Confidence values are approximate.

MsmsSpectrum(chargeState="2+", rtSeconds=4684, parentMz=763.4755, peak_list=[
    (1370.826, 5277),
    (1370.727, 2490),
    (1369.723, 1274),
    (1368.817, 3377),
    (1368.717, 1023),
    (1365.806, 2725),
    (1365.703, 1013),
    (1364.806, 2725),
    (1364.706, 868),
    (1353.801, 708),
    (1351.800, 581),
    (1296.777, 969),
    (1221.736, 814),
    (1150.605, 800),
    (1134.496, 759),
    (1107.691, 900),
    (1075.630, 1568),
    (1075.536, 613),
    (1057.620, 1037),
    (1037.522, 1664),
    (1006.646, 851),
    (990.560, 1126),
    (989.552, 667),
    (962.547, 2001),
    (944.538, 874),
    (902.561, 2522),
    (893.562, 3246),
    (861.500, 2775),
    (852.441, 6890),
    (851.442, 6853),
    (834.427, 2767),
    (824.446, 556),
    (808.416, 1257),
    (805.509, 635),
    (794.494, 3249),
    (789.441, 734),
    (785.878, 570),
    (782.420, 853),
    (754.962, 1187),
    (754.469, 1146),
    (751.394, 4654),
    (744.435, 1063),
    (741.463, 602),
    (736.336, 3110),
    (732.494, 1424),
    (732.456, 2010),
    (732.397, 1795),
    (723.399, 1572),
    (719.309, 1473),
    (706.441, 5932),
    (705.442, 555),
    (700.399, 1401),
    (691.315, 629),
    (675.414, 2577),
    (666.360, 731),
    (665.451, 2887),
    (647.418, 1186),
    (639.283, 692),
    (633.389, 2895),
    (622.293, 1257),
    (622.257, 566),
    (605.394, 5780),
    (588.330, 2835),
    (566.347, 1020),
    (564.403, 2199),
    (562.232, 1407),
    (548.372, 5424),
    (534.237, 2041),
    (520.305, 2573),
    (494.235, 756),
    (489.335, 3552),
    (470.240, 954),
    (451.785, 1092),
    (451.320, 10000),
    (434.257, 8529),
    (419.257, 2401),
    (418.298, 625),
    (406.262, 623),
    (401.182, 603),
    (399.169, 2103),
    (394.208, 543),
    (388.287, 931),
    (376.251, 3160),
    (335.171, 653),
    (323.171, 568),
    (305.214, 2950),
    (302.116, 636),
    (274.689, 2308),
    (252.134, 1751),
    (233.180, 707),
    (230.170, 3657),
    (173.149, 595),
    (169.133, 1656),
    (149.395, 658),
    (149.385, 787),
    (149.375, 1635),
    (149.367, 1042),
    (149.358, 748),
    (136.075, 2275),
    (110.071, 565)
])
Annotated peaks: 451.32 (y1) | 564.40 (y2) | 665.45 (y3) | 794.49 (y4) | 893.56 (y5) | 1006.65 (y6) | 1107.69 (y7) | 419.26 (b1) | 520.31 (b2) | 633.39 (b3) | 732.46 (b4) | 861.50 (b5) | 962.55 (b6) | 1075.63 (b7) | 944.54 (b6-H2O) | 1057.62 (b7-H2O) | 605.39 (a3) | 754.47 (parent-H2O²⁺) | 754.96 (parent-NH3²⁺) | 305.21 (whole tag)
Ranking:
- [TMTpro]-NTIVETLK[TMTpro], 99%
Mods: a TMTpro tag on the N-terminus and a TMTpro tag on K8 | Precursor error: -0.5 ppm | Matched intensity: 27% | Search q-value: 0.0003 | Observed mass: 1524.936 Da

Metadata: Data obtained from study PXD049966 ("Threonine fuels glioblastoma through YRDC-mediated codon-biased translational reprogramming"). In terms of species, the sample is from Homo sapiens. Recorded for this sample: strain: GSC456; material: glioblastoma stem cells; health: glioblastoma; fraction: 04. Protein cleavage by trypsin. For these measurements the instrument was Orbitrap Fusion Lumos and fragmentation was done by HCD.